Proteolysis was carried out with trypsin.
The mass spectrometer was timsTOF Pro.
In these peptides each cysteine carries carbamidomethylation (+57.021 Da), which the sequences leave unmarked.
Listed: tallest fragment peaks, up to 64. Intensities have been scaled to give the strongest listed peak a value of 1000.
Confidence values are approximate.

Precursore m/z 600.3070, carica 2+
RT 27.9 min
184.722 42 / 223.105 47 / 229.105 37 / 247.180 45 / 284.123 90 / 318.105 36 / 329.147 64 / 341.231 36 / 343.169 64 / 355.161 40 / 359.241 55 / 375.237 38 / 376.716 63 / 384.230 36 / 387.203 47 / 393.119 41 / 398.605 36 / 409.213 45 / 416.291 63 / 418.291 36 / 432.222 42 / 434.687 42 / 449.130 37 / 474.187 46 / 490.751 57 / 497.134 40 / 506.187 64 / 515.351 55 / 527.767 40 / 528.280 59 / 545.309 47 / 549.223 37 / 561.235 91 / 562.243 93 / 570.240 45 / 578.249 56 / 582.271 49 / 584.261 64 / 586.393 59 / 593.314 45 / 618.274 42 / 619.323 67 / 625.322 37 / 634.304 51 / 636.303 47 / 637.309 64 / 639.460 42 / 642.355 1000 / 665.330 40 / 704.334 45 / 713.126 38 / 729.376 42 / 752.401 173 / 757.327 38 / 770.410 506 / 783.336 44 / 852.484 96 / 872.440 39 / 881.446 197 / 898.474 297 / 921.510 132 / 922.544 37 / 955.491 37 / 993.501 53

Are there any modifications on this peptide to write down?
The answer is no.

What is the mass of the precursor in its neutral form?
Neutral mass = 2 × (m/z − 1.00728) = 1198.599 Da.

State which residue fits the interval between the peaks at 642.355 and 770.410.
Here the gap is 128.055, a match for glutamine (Q) with its residue mass of 128.059.

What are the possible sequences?
DSVQQPADALR
Chance of being right: 0.99

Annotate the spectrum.
359.241 -> y3 | 545.309 -> y5 | 642.355 -> y6 | 770.410 -> y7 | 898.474 -> y8 | 341.231 -> y3-H2O | 528.280 -> y5-NH3 | 625.322 -> y6-NH3 | 752.401 -> y7-H2O | 881.446 -> y8-NH3 | 284.123 -> b3-H2O | 355.161 -> int PADA

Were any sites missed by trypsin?
No site was missed.